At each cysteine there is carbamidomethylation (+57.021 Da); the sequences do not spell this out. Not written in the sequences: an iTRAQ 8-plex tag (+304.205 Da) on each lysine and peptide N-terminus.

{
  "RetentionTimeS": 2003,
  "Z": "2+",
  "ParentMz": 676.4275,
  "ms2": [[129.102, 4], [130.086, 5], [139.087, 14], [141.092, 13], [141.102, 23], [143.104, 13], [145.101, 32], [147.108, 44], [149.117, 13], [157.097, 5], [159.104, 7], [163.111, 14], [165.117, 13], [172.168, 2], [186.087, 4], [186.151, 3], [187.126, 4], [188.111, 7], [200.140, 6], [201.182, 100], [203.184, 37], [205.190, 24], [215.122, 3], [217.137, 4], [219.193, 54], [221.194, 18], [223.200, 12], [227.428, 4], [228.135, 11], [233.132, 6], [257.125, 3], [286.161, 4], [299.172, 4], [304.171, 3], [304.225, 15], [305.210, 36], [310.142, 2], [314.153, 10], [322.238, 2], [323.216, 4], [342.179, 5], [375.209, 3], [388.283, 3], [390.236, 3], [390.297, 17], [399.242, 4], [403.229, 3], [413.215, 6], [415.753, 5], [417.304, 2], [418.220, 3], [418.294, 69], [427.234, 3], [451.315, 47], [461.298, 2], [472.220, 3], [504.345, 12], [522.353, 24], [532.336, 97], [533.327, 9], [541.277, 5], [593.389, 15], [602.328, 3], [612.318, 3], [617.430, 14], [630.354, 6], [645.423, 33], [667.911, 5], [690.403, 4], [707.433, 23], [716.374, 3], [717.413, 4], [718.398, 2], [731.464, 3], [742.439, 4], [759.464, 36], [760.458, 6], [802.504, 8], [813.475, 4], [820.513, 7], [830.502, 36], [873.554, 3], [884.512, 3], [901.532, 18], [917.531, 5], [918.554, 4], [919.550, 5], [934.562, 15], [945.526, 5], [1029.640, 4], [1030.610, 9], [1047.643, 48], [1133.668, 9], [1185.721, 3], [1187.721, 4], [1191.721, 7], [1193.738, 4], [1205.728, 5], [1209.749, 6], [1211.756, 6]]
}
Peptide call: LNINAAK
Confidence in the match: 99%
PTMs: only the fixed ones | Elemental formula: C46[13C]14H106N16[15N]2O16 | Theoretical neutral mass: 1350.8445 Da | Mass error: -3.0 ppm | Explained intensity: 42% | Backbone bonds with an ion: 6 of 6 | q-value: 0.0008
Fragment assignments: 257.125 int NAA | 299.172 int INA | 305.210 tag ion | 390.297 a1 | 413.215 int NINA | 418.294 b1 | 451.315 y1 | 504.345 a2 | 522.353 y2 | 532.336 b2 | 593.389 y3 | 617.430 a3 | 645.423 b3 | 667.911 p-NH3^2+ | 690.403 y4-NH3 | 707.433 y4 | 731.464 a4 | 742.439 b4-NH3 | 759.464 b4 | 802.504 a5 | 813.475 b5-NH3 | 820.513 y5 | 830.502 b5 | 884.512 b6-NH3 | 901.532 b6 | 917.531 y6-NH3 | 934.562 y6

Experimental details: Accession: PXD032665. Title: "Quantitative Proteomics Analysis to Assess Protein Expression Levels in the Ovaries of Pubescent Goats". Sample origin: Capra hircus. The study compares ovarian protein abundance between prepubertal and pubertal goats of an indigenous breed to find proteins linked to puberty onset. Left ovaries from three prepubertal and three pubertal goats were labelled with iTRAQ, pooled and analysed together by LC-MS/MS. Sample details: strain: Anhui white goat; material: ovary; itraq mix: prepubertal and pubertal ovaries. Proteins were subjected to digestion with trypsin. Instrument for these spectra: Q Exactive HF.